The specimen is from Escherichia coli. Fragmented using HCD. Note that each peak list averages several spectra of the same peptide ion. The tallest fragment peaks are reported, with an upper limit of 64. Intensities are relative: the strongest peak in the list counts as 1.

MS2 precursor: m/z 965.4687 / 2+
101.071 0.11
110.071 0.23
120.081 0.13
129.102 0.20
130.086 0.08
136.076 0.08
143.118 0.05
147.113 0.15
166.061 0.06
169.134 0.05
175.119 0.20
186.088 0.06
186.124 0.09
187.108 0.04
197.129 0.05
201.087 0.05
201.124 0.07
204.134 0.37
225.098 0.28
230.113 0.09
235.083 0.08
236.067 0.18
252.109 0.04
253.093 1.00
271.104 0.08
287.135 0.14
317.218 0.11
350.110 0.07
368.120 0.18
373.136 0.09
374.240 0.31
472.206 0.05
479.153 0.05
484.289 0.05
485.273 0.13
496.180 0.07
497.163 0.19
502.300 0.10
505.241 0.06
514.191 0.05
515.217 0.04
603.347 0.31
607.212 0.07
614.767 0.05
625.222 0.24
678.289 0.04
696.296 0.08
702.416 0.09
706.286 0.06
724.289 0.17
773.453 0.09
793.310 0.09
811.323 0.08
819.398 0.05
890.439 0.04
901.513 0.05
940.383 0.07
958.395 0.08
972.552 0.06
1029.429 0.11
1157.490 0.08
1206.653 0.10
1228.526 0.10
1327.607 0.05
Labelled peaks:
m/z 147.113: y1
m/z 204.134: y2
m/z 317.218: y3
m/z 374.240: y4
m/z 502.300: y5
m/z 603.347: y6
m/z 702.416: y7
m/z 773.453: y8
m/z 901.513: y9
m/z 972.552: y10
m/z 1206.653: y12
m/z 253.093: b2
m/z 368.120: b3
m/z 497.163: b4
m/z 625.222: b5
m/z 724.289: b6
m/z 811.323: b7
m/z 958.395: b8
m/z 1029.429: b9
m/z 515.217: b9++
m/z 1157.490: b10
m/z 1228.526: b11
m/z 614.767: b11++
m/z 129.102: y1-H2O
m/z 130.086: y1-NH3
m/z 186.124: y2-H2O
m/z 187.108: y2-NH3
m/z 485.273: y5-NH3
m/z 235.083: b2-H2O
m/z 350.110: b3-H2O
m/z 479.153: b4-H2O
m/z 607.212: b5-H2O
m/z 706.286: b6-H2O
m/z 793.310: b7-H2O
m/z 940.383: b8-H2O
m/z 225.098: a2
m/z 696.296: a6
m/z 186.088: QG internal
m/z 201.124: VT internal
m/z 230.113: TQ internal
m/z 287.135: TQG internal
m/z 373.136: N(deam)EQ internal
m/z 472.206: N(deam)EQV internal
m/z 101.071: immonium Q
m/z 110.071: immonium H
m/z 120.081: immonium F
Likeliest peptide: DHN(deam)EQVSFAQAVTQGLGK (99%)
Mods: deamidation on N3
Explained intensity: 84%
Protein match: Threonine synthase (thrC, P00934)
Residues: 8-25
Taxon: Escherichia coli
Order not fixed by the main ion series: D1-H2